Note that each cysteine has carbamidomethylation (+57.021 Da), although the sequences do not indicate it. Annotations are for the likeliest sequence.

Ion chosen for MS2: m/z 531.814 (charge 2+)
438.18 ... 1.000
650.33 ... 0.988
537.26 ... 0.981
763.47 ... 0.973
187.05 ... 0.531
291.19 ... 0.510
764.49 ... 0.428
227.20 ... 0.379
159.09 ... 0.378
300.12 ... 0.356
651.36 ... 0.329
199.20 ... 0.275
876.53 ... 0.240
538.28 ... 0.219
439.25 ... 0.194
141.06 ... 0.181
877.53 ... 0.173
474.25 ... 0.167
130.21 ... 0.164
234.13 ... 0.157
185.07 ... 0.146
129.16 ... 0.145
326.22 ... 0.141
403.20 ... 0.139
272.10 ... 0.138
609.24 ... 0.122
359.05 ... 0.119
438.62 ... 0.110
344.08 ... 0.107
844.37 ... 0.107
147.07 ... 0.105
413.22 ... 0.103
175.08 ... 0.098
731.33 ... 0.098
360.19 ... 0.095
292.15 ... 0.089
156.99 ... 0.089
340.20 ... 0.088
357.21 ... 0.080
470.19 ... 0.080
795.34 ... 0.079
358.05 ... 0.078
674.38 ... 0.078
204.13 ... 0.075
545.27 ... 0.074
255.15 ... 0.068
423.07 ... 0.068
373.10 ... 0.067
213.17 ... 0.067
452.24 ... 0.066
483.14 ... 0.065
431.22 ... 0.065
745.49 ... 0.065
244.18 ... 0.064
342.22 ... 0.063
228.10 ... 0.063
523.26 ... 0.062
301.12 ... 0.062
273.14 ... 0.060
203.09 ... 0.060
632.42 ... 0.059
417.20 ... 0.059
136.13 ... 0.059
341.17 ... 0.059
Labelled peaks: 147.07 [y(1) +K], 234.13 [y(2) +S], 291.19 [y(3) +G], 438.18 [y(4) +F], 537.26 [y(5) +V], 650.33 [y(6) +I], 763.47 [y(7) +L], 876.53 [y(8) +I], 187.05 [b(2) +GE], 300.12 [b(3) +I], 413.22 [b(4) +L], 129.16 [y(1)-H2O], 632.42 [y(6)-H2O], 745.49 [y(7)-H2O], 159.09 [a(2)], 272.10 [a(3)], 538.28 [y(5) M+1], 651.36 [y(6) M+1], 764.49 [y(7) M+1], 877.53 [y(8) M+1]
Suggested sequence: GEILIVFGSK [99%]
Modifications: none | Molecular formula: C50H83N11O14 | Backbone bonds with an ion: 8 of 9 | Protein: Carboxymethylenebutenolidase (Tery_0392, Q119G4) | Location: 173-182 | Taxon: Trichodesmium erythraeum | Observed mass: 1061.613 Da

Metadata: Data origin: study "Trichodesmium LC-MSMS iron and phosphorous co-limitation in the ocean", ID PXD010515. The material is from Trichodesmium erythraeum IMS101. Experimental condition: strain: IMS101. Proteolysis: trypsin. Instrument: Orbitrap Fusion. Fragment masses are of low resolution, good to about 0.5 m/z.